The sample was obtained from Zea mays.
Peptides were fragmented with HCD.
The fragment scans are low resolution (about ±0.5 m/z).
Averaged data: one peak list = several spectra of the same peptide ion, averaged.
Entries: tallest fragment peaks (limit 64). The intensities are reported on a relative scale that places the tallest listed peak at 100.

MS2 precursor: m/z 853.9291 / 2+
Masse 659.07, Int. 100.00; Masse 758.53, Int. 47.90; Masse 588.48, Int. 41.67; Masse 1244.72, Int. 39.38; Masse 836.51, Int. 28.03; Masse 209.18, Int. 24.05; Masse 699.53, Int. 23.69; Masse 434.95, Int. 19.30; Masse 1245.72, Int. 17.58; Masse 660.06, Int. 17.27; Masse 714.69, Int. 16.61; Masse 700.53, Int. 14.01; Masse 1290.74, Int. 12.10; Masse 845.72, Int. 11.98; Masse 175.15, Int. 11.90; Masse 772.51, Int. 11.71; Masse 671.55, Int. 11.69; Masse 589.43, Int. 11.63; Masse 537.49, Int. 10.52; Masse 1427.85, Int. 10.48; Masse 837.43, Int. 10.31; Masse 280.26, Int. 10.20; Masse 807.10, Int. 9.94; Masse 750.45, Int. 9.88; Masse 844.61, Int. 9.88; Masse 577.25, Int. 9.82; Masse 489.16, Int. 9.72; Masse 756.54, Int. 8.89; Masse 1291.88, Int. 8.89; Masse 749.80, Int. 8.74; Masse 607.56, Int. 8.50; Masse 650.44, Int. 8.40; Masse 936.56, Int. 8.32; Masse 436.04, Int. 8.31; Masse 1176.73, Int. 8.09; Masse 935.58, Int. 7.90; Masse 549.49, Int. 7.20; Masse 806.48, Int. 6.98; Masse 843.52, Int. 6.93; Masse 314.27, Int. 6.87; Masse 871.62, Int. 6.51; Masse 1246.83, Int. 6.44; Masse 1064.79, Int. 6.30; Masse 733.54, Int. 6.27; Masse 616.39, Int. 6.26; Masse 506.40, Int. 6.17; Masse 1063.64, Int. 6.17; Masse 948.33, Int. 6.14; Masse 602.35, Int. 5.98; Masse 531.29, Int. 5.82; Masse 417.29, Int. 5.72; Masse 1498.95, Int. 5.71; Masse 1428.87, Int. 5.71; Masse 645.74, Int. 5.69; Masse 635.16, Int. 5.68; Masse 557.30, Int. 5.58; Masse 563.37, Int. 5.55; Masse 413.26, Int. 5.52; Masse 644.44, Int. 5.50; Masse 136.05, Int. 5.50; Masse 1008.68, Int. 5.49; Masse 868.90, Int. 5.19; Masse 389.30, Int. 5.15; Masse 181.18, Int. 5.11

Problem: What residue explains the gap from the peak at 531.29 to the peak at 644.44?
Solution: Measured gap 113.15 versus residue mass 113.08: a match to leucine or isoleucine (L/I).

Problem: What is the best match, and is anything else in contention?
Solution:
* AHAHNLQVHPYTYR (99%)

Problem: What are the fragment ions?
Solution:
175.15 → y1
602.35 → y4
699.53 → y5
836.51 → y6
935.58 → y7
1063.64 → y8
1176.73 → y9
1290.74 → y10
1427.85 → y11
714.69 → y11++
1498.95 → y12
209.18 → b2
280.26 → b3
417.29 → b4
531.29 → b5
644.44 → b6
772.51 → b7
871.62 → b8
1008.68 → b9
181.18 → a2
389.30 → a4
616.39 → a6
843.52 → a8
136.05 → imm. Y
700.53 → y5 M+1
837.43 → y6 M+1
1291.88 → y10 M+1
1428.87 → y11 M+1

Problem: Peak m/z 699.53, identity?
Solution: m/z 699.53 is due to y5, that is, the last 5 residues (PYTYR), charge 1+.

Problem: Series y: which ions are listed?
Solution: y1, y4, y5, y6, y7, y8, y9, y10, y11 and y12.